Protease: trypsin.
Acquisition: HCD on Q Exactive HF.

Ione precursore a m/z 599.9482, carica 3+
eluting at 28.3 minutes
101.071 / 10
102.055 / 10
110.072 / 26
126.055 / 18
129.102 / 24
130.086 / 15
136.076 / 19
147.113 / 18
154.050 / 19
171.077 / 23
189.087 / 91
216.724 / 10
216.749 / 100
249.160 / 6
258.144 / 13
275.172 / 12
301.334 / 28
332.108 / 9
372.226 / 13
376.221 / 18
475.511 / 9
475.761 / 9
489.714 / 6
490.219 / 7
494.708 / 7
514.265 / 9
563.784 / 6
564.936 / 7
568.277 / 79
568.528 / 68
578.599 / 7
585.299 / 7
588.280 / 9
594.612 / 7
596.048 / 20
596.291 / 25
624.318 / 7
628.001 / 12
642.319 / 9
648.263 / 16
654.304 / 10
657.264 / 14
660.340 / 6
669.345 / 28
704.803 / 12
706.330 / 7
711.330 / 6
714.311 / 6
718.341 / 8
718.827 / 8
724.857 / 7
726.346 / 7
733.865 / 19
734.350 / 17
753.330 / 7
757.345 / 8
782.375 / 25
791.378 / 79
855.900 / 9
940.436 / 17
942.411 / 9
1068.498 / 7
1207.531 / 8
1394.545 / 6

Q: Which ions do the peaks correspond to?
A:
- 147.113: y1
- 275.172: y2
- 376.221: y3
- 642.319: y5
- 757.345: y6
- 1068.498: y9
- 669.345: y11^2+
- 733.865: y12^2+
- 791.378: y13^2+
- 855.900: y14^2+
- 332.108: b3
- 942.411: b8
- 129.102: y1-18
- 130.086: y1-17
- 258.144: y2-17
- 660.340: y11-18^2+
- 724.857: y12-18^2+
- 782.375: y13-18^2+
- 753.330: b13-18^2+
- 189.087: a2
- 514.265: int. DELR
- 101.071: immonium Q
- 102.055: immonium E
- 110.072: immonium H

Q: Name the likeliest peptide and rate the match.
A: SEDELRPDVDEHTQK - 99%

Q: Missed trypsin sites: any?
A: No missed cleavages.

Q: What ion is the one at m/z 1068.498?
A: The ion at m/z 1068.498 is y9, corresponding to the last 9 residues (PDVDEHTQK), charge 1+.